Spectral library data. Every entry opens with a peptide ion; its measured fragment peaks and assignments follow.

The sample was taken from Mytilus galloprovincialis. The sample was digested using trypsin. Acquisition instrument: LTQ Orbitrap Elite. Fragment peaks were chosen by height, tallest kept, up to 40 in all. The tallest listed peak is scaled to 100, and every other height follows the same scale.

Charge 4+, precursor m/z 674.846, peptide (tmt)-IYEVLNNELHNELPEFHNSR
1379.647: 8 [y11],
1317.726: 17 [b9],
1242.585: 31 [y10],
1204.637: 22 [b8],
1192.717: 5,
1128.543: 22 [y9],
1009.478: 5,
999.498: 12 [y8],
961.556: 14 [b6],
886.417: 84 [y7],
869.393: 11 [y7-17],
847.512: 20 [b5],
789.365: 19 [y6],
734.429: 67 [b4],
706.432: 16 [a4],
660.324: 25 [y5],
635.360: 100 [b3],
625.274: 6 [internal-PEFHN],
607.363: 11 [a3],
513.253: 17 [y4],
506.318: 20 [b2],
494.238: 12 [internal-NELH],
381.153: 6 [internal-HNE],
376.276: 5,
376.195: 15 [y3],
343.255: 18 [b1],
315.260: 5 [a1],
262.151: 7 [y2],
261.269: 14,
257.255: 16,
255.262: 14,
252.110: 13 [internal-HN],
251.248: 14,
244.093: 11 [internal-NE],
230.170: 17 [whole tag],
175.119: 9 [y1],
136.076: 7 [Y immonium],
120.081: 14 [F immonium],
110.071: 61 [H immonium],
102.055: 8 [E immonium]
How sure: 0.99

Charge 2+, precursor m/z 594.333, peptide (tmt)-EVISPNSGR
1187.662: 11 [prec],
1032.536: 51,
1030.534: 100,
1029.537: 34,
1028.544: 6,
1013.506: 14,
958.493: 15,
869.488: 6 [b6],
829.451: 34 [y8],
827.476: 4,
730.382: 16 [y7],
699.423: 9,
658.396: 38 [b4],
640.385: 13 [b4-18],
628.388: 11,
617.299: 16 [y6],
600.273: 8 [y6-17],
571.365: 30 [b3],
557.351: 7,
530.268: 12 [y5],
513.240: 13 [y5-17],
496.214: 6,
473.327: 5,
470.235: 5,
458.281: 41 [b2],
430.286: 9 [a2],
416.187: 5 [y4-17],
359.212: 33 [b1],
331.218: 13 [a1],
315.177: 12,
299.135: 6 [internal-SPN],
261.268: 68,
257.255: 62,
253.254: 6,
253.241: 59,
251.247: 82,
230.170: 41 [whole tag],
212.103: 6,
188.159: 4,
175.119: 15 [y1]
How sure: 0.99